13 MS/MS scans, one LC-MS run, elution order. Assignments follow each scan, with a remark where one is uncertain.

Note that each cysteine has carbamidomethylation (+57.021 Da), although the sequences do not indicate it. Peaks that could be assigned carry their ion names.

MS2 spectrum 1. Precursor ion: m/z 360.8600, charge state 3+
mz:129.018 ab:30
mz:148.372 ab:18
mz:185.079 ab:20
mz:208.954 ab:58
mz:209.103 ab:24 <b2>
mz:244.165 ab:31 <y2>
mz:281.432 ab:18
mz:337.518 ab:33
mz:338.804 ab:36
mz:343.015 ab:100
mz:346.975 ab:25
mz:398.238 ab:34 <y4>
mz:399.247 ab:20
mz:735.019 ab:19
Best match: AHVTHHPGPK
Confidence: probable
Observed mass: 1079.558 Da

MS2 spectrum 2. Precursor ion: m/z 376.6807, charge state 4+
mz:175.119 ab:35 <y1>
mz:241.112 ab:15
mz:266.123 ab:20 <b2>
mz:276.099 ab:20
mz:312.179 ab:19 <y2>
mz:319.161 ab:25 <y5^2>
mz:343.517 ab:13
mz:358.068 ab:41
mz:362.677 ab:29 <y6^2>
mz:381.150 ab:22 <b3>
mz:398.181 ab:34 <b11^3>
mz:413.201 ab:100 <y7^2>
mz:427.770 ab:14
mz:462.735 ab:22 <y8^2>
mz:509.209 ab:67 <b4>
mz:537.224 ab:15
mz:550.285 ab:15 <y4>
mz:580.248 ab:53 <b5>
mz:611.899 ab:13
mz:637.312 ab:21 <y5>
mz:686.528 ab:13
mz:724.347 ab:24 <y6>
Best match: HQDQAVTSSTHHR
Confidence: secure
Observed mass: 1502.694 Da

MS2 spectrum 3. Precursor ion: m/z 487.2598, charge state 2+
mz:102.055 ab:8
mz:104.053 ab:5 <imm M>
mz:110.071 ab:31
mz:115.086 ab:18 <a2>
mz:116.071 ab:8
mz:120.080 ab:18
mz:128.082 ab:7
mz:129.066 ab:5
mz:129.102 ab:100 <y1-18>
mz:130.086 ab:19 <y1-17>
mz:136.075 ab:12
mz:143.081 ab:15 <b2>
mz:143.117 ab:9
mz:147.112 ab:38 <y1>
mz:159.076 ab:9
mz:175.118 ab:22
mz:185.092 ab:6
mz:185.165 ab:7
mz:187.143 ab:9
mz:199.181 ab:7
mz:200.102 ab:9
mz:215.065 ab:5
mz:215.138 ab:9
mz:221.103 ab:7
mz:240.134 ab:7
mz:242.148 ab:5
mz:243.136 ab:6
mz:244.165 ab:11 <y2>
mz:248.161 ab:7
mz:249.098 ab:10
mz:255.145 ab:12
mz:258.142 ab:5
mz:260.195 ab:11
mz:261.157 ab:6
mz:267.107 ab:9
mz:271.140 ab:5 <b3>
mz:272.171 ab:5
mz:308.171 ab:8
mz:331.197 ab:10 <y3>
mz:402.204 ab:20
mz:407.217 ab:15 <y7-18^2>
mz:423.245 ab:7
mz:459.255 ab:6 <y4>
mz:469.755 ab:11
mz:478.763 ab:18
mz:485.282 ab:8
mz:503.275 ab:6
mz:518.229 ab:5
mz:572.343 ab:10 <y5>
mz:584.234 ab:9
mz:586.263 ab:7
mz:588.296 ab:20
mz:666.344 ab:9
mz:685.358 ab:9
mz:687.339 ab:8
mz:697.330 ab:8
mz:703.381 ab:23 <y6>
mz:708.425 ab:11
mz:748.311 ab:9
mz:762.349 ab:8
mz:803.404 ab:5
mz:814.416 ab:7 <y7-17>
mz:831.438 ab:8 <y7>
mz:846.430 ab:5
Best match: AAQMLQSPK
Confidence: secure
Observed mass: 972.505 Da

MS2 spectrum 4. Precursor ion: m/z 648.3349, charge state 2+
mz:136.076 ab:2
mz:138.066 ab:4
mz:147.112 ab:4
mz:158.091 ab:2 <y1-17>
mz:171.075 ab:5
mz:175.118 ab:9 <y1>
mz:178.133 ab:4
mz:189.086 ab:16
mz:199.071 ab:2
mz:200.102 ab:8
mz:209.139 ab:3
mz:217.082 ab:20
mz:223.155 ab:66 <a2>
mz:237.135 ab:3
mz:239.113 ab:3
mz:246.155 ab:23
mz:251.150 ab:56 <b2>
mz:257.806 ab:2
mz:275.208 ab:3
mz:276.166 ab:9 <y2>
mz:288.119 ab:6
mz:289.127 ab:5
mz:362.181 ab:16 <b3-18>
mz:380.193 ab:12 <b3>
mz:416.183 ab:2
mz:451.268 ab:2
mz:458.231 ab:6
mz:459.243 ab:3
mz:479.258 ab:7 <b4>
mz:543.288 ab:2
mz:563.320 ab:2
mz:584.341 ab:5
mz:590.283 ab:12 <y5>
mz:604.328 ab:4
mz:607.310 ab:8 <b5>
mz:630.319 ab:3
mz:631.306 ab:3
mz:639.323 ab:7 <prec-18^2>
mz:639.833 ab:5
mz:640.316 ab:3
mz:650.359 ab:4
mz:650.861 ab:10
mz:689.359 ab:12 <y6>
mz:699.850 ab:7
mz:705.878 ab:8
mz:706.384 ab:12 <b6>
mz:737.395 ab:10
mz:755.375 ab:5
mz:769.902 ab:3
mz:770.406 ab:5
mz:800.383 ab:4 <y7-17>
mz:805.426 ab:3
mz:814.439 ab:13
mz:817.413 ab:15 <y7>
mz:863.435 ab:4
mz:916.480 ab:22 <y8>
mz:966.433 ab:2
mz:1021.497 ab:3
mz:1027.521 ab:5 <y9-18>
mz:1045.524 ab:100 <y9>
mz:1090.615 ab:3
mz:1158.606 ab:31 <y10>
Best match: HIEVQVGQETR
Confidence: secure
Observed mass: 1294.655 Da

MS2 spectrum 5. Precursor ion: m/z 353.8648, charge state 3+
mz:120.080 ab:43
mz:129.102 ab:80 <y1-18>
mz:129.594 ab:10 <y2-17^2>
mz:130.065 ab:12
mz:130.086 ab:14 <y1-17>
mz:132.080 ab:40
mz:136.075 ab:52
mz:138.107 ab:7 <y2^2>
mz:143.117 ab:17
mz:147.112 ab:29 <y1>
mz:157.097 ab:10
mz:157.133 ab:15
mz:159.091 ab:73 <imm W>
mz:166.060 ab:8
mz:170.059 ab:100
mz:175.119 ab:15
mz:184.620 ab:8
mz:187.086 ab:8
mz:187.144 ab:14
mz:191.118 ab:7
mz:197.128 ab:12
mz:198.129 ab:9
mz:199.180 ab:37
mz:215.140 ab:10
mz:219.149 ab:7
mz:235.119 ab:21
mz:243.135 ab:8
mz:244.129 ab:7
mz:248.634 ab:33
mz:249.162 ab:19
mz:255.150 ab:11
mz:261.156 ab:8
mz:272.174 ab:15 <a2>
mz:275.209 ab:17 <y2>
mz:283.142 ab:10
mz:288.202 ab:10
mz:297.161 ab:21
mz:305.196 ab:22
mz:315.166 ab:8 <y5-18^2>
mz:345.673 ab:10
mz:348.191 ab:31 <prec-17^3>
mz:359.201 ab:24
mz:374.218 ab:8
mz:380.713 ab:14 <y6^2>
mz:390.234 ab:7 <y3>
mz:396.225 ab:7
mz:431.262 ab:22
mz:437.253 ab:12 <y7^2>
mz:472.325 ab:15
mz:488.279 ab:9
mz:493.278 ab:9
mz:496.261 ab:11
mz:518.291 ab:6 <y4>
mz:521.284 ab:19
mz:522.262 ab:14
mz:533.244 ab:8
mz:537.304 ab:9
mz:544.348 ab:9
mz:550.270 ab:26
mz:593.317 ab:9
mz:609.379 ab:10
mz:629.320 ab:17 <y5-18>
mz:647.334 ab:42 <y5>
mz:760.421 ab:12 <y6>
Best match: WLIEQDKK
Confidence: secure
Observed mass: 1058.573 Da

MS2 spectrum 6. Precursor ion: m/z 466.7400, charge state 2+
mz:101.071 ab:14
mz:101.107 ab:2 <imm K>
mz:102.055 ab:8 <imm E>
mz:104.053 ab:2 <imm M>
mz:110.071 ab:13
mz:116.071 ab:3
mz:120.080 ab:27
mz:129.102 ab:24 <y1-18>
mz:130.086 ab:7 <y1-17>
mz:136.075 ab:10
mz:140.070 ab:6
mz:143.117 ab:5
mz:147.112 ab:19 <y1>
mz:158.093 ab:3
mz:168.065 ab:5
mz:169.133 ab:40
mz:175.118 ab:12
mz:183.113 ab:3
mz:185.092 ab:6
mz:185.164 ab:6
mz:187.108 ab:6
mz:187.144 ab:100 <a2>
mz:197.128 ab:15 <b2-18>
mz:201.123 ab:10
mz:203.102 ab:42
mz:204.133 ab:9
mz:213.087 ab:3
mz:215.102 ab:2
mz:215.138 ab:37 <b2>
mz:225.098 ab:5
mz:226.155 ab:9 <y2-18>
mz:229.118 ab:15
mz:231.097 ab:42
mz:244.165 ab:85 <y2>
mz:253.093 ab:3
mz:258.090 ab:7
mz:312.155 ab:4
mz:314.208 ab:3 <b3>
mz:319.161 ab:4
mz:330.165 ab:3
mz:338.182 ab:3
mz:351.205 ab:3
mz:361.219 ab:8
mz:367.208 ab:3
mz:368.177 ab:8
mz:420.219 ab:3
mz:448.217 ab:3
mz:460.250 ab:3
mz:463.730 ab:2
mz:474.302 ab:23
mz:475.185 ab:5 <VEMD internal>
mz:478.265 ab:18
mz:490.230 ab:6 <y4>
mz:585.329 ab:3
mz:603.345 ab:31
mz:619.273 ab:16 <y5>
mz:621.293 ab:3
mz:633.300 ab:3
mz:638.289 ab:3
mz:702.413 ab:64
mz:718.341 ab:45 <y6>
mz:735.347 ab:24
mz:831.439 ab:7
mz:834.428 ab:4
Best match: TLVEMDPK
Confidence: secure
Protein: Kelch domain containing 4 (Klhdc4, G3GRV0)
Location: 476-483
Observed mass: 931.465 Da
Looks chimeric with: TEVELSVR (2+), giving y1 at 175.118, b2 at 231.097, b3 at 330.165, y3 at 361.219, y4 at 474.302, y5 at 603.345, y6 at 702.413

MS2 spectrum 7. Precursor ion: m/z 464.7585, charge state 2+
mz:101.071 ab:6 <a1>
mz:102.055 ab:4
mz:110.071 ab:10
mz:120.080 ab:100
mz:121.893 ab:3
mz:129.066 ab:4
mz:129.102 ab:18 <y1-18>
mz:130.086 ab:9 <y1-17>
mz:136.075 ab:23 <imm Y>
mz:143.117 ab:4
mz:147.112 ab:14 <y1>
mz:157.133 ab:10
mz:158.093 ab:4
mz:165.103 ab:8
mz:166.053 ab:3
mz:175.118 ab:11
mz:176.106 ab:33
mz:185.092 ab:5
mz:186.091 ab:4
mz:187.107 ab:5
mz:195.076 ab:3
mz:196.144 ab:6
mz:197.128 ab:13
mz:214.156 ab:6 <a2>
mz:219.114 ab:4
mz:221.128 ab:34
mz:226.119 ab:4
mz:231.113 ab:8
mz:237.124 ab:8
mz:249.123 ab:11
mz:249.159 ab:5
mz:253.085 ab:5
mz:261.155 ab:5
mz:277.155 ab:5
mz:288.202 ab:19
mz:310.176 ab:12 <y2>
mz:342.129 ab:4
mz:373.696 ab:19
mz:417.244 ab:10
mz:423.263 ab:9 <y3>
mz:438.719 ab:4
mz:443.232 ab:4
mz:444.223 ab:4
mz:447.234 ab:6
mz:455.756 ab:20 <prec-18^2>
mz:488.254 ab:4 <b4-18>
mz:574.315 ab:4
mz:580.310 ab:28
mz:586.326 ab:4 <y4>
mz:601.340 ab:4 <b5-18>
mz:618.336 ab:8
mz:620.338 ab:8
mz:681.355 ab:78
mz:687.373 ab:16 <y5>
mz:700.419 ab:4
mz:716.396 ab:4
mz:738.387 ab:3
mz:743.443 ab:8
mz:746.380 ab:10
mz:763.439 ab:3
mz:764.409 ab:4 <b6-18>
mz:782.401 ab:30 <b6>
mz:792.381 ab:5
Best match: QLTYIYK
Confidence: secure
Observed mass: 927.502 Da

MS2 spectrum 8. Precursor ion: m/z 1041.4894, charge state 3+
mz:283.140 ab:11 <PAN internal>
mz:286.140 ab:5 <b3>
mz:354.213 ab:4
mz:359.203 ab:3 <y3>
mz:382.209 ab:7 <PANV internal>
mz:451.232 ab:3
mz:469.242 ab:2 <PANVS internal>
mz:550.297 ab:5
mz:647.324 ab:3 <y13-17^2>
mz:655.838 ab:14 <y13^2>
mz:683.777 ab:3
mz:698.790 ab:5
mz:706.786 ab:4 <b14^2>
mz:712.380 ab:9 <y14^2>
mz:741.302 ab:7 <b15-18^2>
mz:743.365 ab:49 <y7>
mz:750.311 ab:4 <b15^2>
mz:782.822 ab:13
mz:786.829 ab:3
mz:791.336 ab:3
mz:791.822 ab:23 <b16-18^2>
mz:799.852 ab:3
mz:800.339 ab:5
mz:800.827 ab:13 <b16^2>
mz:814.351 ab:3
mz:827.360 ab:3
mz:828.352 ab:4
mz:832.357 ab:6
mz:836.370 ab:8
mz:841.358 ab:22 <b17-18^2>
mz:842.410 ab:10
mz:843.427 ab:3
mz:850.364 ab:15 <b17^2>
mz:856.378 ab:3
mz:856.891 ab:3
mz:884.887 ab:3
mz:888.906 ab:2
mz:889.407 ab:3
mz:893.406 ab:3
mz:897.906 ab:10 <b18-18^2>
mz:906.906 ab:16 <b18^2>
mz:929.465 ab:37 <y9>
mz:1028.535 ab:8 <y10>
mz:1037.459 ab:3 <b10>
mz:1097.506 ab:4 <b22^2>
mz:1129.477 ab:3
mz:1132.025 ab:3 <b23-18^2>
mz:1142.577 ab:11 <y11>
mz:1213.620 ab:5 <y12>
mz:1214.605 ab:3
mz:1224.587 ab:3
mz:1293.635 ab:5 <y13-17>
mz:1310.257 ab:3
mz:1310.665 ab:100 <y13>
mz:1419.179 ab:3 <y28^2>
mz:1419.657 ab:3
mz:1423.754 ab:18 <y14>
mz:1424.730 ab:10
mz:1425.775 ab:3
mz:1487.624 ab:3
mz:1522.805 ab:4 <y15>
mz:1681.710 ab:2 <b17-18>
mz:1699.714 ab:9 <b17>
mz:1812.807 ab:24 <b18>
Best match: TPSPDSVSEHGGCTSTVLPANVSVPASESPR
Confidence: probable
Observed mass: 3121.446 Da

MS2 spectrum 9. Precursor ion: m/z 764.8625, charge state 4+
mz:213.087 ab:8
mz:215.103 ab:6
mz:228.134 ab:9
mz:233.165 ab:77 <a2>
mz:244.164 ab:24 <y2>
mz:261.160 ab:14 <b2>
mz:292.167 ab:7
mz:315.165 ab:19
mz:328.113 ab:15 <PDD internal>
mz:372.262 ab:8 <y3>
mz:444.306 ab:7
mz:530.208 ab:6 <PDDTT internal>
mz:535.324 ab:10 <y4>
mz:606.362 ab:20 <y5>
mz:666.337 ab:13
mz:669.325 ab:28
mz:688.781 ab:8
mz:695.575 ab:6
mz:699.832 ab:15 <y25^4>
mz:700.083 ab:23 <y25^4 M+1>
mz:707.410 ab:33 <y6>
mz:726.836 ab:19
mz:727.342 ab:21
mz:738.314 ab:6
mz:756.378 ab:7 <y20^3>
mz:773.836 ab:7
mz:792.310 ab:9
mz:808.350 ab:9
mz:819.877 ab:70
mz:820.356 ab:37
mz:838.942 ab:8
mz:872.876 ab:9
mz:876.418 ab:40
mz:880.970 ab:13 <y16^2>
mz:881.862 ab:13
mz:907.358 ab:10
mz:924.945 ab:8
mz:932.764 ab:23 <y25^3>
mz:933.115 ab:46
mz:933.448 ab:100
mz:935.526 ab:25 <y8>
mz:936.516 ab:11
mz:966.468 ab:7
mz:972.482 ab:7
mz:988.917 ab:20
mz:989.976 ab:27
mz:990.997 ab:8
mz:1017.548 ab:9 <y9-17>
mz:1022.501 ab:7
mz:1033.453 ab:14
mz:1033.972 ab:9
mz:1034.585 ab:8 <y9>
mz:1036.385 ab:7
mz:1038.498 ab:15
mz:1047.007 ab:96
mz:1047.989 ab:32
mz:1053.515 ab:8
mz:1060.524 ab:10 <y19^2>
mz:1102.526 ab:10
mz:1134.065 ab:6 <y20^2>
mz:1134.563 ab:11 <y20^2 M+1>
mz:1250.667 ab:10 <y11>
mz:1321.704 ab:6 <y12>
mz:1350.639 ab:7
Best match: FIPDDTTFDDEPKDVASEVDLTAYKPK
Confidence: probable
Observed mass: 3055.421 Da

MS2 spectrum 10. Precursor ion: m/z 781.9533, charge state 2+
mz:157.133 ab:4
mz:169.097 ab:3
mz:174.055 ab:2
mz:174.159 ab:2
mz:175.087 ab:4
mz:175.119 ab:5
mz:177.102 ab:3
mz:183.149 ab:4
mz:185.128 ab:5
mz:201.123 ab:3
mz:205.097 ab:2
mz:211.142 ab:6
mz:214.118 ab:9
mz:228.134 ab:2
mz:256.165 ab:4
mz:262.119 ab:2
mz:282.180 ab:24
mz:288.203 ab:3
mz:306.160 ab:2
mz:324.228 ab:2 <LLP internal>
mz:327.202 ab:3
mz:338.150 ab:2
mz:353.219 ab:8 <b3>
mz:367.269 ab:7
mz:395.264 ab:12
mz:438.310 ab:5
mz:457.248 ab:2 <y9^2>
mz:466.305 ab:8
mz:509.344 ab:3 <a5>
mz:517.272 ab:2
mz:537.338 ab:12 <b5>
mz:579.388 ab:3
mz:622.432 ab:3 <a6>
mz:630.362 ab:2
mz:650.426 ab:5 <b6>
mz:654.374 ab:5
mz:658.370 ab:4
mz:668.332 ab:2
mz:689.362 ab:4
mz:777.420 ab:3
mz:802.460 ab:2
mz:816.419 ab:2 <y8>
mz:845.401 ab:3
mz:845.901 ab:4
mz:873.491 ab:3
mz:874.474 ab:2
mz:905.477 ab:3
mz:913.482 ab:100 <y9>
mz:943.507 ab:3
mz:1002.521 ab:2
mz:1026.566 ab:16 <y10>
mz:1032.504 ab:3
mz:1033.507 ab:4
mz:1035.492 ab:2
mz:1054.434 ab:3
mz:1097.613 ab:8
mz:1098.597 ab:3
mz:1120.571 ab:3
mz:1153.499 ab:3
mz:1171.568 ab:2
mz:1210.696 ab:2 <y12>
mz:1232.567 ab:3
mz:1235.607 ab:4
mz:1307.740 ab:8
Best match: (pyro)-QKIALLPNNAAELGK
Confidence: uncertain
Observed mass: 1561.892 Da
Looks chimeric with: VNLDSQQFLNDLR (2+), giving y1 at 175.119, b2 at 214.118, y2 at 288.203, b3 at 327.202, y4 at 517.272, y5 at 630.362, y10 at 1235.607

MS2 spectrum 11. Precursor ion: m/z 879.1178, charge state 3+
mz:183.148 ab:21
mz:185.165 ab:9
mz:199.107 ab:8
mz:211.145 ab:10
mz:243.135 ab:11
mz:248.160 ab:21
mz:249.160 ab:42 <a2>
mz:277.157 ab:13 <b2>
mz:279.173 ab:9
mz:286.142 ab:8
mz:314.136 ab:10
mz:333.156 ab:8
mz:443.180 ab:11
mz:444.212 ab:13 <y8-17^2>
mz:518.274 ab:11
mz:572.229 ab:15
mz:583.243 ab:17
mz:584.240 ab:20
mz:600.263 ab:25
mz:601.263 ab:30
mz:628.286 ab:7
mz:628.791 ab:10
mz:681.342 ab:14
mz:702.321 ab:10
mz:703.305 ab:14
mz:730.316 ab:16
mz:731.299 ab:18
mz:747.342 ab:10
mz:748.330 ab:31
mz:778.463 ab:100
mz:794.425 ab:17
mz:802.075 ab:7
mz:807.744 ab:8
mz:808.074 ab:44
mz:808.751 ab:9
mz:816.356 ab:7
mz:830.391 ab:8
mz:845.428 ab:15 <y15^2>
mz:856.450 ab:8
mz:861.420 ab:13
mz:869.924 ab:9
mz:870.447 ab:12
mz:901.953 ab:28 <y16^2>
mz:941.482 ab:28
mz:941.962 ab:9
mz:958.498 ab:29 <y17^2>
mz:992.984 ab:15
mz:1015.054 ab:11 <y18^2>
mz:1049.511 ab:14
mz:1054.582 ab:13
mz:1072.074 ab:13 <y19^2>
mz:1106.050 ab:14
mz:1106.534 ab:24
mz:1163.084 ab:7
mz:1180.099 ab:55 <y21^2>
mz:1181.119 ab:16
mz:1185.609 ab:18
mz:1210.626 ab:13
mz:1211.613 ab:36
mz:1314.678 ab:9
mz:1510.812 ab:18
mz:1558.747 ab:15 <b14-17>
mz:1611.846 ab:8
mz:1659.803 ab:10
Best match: YISENLIINTDELGRDCLINAAK
Confidence: probable
Protein: T-complex protein 1 subunit alpha (TCP1, P18279)
Location: 131-153
Observed mass: 2634.332 Da

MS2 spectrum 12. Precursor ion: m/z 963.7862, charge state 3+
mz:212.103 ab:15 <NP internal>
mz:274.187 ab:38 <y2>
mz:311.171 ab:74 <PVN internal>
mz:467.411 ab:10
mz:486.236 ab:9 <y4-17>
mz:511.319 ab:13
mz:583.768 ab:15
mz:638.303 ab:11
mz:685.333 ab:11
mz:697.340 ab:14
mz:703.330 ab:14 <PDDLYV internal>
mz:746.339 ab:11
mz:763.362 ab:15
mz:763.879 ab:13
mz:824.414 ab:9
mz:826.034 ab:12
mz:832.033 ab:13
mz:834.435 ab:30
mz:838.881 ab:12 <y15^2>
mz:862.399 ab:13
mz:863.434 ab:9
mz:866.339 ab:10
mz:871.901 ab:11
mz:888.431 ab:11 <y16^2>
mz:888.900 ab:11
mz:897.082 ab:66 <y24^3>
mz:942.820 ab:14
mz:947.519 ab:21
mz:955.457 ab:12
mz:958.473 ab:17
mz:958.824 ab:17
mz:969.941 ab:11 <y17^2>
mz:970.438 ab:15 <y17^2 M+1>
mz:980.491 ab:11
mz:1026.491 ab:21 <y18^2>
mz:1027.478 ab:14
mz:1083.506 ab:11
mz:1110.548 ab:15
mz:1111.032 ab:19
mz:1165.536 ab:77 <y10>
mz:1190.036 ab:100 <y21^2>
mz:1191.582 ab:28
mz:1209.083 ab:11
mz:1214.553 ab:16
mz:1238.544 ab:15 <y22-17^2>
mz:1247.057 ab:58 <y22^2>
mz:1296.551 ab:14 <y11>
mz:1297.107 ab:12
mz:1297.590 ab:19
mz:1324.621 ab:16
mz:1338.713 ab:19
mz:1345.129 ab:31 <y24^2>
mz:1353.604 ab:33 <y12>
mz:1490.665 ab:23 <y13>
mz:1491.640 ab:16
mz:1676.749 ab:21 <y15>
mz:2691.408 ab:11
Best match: SLPVNPDDLYVSVHGMPFSAMENDVR
Confidence: probable
Observed mass: 2888.337 Da

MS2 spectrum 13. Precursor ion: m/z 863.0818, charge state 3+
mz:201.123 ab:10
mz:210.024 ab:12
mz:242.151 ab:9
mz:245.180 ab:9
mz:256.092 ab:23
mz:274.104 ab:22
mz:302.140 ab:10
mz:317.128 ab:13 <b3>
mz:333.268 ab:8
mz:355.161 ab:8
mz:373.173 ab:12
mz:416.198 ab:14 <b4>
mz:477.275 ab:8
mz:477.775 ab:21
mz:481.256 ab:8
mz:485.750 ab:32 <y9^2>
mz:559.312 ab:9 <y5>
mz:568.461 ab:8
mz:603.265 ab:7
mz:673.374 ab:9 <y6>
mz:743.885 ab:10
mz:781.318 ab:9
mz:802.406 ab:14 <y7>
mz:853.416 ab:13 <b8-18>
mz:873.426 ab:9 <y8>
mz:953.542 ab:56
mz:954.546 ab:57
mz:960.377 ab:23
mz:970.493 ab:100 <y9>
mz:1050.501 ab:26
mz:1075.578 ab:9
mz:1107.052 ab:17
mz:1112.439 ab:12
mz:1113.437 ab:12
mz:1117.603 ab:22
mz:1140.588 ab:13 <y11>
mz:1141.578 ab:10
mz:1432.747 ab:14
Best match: GMQVINPMGWDAFGLPAENAAIER
Confidence: probable
Observed mass: 2586.224 Da

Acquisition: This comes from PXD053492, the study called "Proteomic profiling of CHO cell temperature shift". Sampled organism(s): Cricetulus griseus. Experimental condition: strain: CHO-K1 (monoclonal antibody producing); material: cells; medium: SFM-II; treatment: temperature shift to 31 °C. The proteins were cleaved with trypsin. Mass spectrometer Orbitrap Eclipse, fragmentation HCD.